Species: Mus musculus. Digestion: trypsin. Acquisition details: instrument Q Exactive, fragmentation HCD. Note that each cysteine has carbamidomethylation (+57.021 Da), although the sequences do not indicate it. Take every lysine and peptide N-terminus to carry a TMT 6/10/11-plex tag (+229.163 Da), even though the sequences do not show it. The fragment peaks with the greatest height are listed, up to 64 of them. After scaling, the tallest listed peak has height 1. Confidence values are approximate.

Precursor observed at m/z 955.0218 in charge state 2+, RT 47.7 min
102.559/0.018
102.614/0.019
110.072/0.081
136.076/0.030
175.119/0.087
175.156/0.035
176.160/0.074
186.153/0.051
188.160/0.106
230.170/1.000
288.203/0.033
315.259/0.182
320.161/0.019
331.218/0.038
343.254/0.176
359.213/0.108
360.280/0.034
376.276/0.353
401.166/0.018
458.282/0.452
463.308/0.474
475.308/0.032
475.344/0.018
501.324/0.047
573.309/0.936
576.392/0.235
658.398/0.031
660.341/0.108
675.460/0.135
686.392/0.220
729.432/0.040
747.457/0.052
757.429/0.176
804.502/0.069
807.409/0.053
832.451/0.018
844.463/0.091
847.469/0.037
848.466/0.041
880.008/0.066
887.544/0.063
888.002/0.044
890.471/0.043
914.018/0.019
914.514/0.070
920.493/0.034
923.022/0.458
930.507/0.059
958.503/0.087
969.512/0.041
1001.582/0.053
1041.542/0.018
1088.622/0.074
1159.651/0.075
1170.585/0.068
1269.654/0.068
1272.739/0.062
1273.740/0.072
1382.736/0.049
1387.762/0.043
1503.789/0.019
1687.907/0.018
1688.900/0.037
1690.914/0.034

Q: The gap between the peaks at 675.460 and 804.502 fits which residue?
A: Measured gap 129.042 versus residue mass 129.043: a match to glutamate (E).

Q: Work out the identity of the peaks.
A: 376.276 [y1 +K], 463.308 [y2 +S], 576.392 [y3 +I], 675.460 [y4 +V], 804.502 [y5 +E], 343.254 [b1 +I], 458.282 [b2 +D], 573.309 [b3 +D], 686.392 [b4 +L], 757.429 [b5 +A], 844.463 [b6 +S], 958.503 [b7 +N], 887.544 [y6-64], 1001.582 [y7-64], 1088.622 [y8-64], 1159.651 [y9-64], 1272.739 [y10-64], 1387.762 [y11-64], 1041.542 [b8-64], 1170.585 [b9-64], 1269.654 [b10-64], 1382.736 [b11-64], 315.259 [a1], 658.398 [a4], 729.432 [a5], 930.507 [a7], 923.022 [precursor-64^2], 230.170 [cleaved tag], 1273.740 [y10-64 M+1]

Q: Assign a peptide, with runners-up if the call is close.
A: IDDLASNM[Oxidation]EVISK (prob. 99%)